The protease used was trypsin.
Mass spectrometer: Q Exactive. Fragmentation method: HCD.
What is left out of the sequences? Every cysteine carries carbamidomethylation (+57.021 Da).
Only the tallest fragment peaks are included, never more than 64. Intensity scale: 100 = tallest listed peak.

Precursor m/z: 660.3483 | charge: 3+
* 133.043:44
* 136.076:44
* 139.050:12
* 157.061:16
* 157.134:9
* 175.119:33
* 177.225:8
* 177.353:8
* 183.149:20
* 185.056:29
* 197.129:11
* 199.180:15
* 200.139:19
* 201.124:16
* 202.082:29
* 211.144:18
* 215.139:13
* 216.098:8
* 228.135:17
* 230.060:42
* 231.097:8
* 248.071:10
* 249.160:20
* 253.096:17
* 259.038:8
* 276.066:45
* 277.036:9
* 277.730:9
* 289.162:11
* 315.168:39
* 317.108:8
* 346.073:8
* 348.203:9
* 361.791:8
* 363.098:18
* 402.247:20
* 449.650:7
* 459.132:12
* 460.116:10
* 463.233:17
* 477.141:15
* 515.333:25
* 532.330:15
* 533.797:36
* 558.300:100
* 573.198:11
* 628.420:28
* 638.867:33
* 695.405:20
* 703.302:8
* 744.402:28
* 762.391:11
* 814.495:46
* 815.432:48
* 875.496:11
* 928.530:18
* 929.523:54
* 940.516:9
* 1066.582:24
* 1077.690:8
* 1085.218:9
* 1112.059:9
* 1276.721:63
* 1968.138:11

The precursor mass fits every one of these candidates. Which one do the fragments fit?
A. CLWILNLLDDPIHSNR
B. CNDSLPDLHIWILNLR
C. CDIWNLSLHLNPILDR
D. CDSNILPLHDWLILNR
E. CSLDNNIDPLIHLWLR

D; CDSNILPLHDWLILNR. b and y ions matched in the spectrum: 2 for A, 7 for B, 2 for C, 15 for D and 3 for E.

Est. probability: 99%
Fragment assignments:
mz,ion
133.043,a1
175.119,y1
183.149,int. LP-CO
200.139,int. NI-CO
202.082,int. SN
211.144,int. LP
228.135,int. NI
248.071,a2
253.096,int. HD
276.066,b2
289.162,y2
315.168,int. SNI
317.108,int. DSN
348.203,int. PLH
363.098,b3
402.247,y3
459.132,b4-H2O
460.116,b4-NH3
463.233,int. PLHD
477.141,b4
515.333,y4
533.797,y8++
573.198,b5-NH3
628.420,y5
638.867,y10++
695.405,y11++
762.391,int. PLHDWL
814.495,y6
929.523,y7
1066.582,y8
1276.721,y10